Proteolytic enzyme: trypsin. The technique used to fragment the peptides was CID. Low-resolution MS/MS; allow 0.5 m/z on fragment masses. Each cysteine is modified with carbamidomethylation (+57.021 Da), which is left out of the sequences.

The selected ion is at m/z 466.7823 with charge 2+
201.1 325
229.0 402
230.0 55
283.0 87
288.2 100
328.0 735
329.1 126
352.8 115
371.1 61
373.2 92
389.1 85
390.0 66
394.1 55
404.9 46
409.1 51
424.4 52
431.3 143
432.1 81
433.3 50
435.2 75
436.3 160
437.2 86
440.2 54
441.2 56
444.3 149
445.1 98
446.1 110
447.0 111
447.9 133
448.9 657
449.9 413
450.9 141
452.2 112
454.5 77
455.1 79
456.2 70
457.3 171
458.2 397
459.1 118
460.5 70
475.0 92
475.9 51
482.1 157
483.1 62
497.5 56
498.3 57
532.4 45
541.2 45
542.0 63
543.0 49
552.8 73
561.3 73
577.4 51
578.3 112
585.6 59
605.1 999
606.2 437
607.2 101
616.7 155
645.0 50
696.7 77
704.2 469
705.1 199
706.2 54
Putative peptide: DLVFGLIR, probability 99%
Modifications: none | Formula: C44H73N11O11 | Mass error: +1.0 ppm | Intensity explained: 46% | Cleavages seen: 5 of 7 | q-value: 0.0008 | Observed mass: 931.550 Da
Explained peaks:
201.1 325 a2
229.0 402 b2
230.0 55 ?
283.0 87 ?
288.2 100 y2
328.0 735 b3
329.1 126 ?
352.8 115 y6^2
371.1 61 ?
373.2 92 ?
389.1 85 ?
390.0 66 ?
394.1 55 ?
404.9 46 ?
409.1 51 y7^2
424.4 52 ?
431.3 143 ?
432.1 81 ?
433.3 50 ?
435.2 75 ?
436.3 160 ?
437.2 86 ?
440.2 54 ?
441.2 56 y4-NH3
444.3 149 ?
445.1 98 ?
446.1 110 ?
447.0 111 ?
447.9 133 ?
448.9 657 ?
449.9 413 ?
450.9 141 ?
452.2 112 ?
454.5 77 ?
455.1 79 ?
456.2 70 ?
457.3 171 ?
458.2 397 y4
459.1 118 y4 iso1
460.5 70 ?
475.0 92 ?
475.9 51 ?
482.1 157 ?
483.1 62 ?
497.5 56 ?
498.3 57 ?
532.4 45 ?
541.2 45 ?
542.0 63 ?
543.0 49 ?
552.8 73 ?
561.3 73 ?
577.4 51 ?
578.3 112 ?
585.6 59 ?
605.1 999 y5
606.2 437 y5 iso1
607.2 101 ?
616.7 155 ?
645.0 50 ?
696.7 77 ?
704.2 469 y6
705.1 199 y6 iso1
706.2 54 ?